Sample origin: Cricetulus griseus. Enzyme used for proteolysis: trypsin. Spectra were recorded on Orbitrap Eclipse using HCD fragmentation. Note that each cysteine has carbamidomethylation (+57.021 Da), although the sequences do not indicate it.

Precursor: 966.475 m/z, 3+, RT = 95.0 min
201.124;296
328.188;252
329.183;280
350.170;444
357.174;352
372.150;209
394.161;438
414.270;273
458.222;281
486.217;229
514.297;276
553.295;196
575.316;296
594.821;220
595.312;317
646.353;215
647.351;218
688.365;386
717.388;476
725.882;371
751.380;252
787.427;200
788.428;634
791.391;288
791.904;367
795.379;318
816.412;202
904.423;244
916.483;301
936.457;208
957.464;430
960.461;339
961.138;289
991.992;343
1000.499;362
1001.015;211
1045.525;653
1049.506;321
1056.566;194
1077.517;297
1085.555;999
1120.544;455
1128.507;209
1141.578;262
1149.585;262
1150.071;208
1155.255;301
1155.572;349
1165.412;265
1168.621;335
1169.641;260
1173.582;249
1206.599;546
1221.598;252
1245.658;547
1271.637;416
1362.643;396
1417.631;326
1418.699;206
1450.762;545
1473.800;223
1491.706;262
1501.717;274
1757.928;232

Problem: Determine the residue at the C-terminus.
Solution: R, arginine.

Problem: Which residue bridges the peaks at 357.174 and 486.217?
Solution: It works out to 129.043, which fits glutamate (E) (residue mass 129.043).

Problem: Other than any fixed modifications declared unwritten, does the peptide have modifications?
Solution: The answer is no.

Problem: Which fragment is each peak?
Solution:
201.124: a2
329.183: a3
357.174: b3
372.150: internal QEN
458.222: a4
486.217: b4
575.316: y5
646.353: y6
717.388: y7
751.380: y14(2+)
788.428: y8
916.483: y9
960.461: precursor-18(3+)
991.992: y18-17(2+)
1000.499: y18(2+)
1045.525: y10
1085.555: y20(2+)
1149.585: y21(2+)
1155.572: y11-18
1173.582: y11
1206.599: y22(2+)

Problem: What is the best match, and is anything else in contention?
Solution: LDQENQGLQEQLKEAQEQAAALGTER [99%]